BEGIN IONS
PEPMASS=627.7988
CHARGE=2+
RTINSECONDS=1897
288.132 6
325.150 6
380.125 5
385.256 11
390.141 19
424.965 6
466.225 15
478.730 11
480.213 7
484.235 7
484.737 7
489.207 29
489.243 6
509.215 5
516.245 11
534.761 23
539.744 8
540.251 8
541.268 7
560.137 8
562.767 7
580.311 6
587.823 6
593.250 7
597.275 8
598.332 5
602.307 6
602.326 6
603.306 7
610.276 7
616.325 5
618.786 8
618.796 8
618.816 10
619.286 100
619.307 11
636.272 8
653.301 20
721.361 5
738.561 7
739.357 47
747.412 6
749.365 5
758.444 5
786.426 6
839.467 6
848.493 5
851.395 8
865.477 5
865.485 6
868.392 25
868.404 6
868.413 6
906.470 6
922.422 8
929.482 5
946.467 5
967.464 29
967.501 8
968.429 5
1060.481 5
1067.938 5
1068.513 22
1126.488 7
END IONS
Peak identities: 390.141 -> y2 +Y(ph)K | 489.207 -> y3 +V | 602.307 -> y4 +I | 739.357 -> y5 +H | 868.392 -> y6 +E | 967.464 -> y7 +V | 484.235 -> y7^2 | 1068.513 -> y8 +T | 534.761 -> y8^2 | 288.132 -> b2 +WT | 516.245 -> b4 +VE | 653.301 -> b5 +H | 618.796 -> precursor-18^2 | 619.286 -> precursor-17^2 | 593.250 -> int HIVY(ph) | 484.737 -> y7^2 isotope
ID: WTVEHIVY(ph)K (confident, 99%)
Modified residues: phosphorylation on Y8; Calculated monoisotopic mass: 1253.5846 Da; Matched intensity: 53%; Bond coverage: 7 of 8; Protein match: DNA mismatch repair protein Mlh1 (MLH1, P40692); Protein's organism: Homo sapiens; Precursor neutral mass: 1253.583 Da

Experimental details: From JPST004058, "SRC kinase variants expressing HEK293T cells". Sample source (organism): Homo sapiens. Sample details: strain: HEK293T; material: cell lysate; extract: TiO2 phosphopeptide enrichment. The proteins had been digested by trypsin.